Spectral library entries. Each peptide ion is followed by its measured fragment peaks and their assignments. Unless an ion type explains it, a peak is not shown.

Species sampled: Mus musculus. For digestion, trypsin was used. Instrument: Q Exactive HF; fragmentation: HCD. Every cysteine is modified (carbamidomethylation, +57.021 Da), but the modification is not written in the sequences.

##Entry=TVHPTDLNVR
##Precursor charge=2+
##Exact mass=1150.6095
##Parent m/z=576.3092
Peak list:
[173.13,19] (a2+);[175.12,26] (y1+);[201.12,5] (b2+);[235.12,21] (int(HP));[237.13,5] (int(VH))
[314.13,5] (int(PTD));[320.17,17] (b3-H2O+);[338.18,34] (b3+);[407.72,9] (y7++);[467.25,14] (y8-H2O++)
[476.25,15] (y8++);[501.31,21] (y4+);[616.34,5] (y5+);[699.37,5] (y6-H2O+);[717.38,14] (y6+)
[796.43,3] (y7-H2O+);[797.41,5] (y7-NH3+);[814.44,100] (y7+);[951.49,7] (y8+)
END
Conf.: 0.99

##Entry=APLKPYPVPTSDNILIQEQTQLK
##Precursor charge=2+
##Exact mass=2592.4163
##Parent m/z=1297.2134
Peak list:
[129.10,100] (y1-H2O+);[141.10,31] (a2+);[147.11,6] (y1+);[169.10,67] (b2+);[183.15,7] (int(PL-CO))
[211.14,15] (int(PL));[230.11,7] (int(QT));[233.13,11] (int(PY-CO));[242.19,22] (y2-H2O+);[261.12,32] (int(PY))
[282.18,63] (b3+);[339.24,42] (int(PLK));[358.17,14] (int(PYP));[410.28,46] (b4+);[457.24,12] (int(PYPV))
[489.30,20] (y4+);[507.33,11] (b5+);[617.36,13] (y5+);[628.30,13] (int(PTSDNI));[670.39,43] (b6+)
[746.40,19] (y6+);[857.43,6] (y7-NH3+);[864.46,6] (y15++);[866.51,32] (b8+);[874.46,27] (y7+)
[987.54,18] (y8+);[1100.62,19] (y9+);[1156.61,6] (y20++);[1266.67,7] (b12+);[1327.74,16] (y11+)
[1493.81,6] (b14+);[1719.94,18] (b16+);[1727.91,53] (y15+);[1924.03,37] (y17+);[2184.16,52] (y19+)
END
Conf.: 0.99

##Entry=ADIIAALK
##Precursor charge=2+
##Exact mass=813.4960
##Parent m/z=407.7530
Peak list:
[129.10,100] (y1-H2O+);[130.09,50] (y1-NH3+);[147.11,92] (y1+);[159.08,29] (a2+);[187.07,27] (b2+)
[256.17,57] (int(IAA));[260.20,52] (y2+);[331.23,27] (y3+);[402.27,65] (y4+);[515.35,55] (y5+)
[628.44,24] (y6+)
END
Conf.: 0.99

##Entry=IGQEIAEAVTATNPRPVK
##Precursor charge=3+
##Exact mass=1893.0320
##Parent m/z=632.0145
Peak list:
[129.10,95] (y1-H2O+);[130.09,51] (y1-NH3+);[143.12,47] (a2+);[147.11,51] (y1+);[171.11,50] (b2+)
[272.12,36] (int(AEA));[315.13,42] (int(GQE));[596.39,46] (y5+);[710.42,22] (y6+);[811.48,45] (y7+)
[882.51,39] (y8+);[983.56,100] (y9+);[1082.63,37] (y10+);[1153.66,30] (y11+)
END
Conf.: 0.99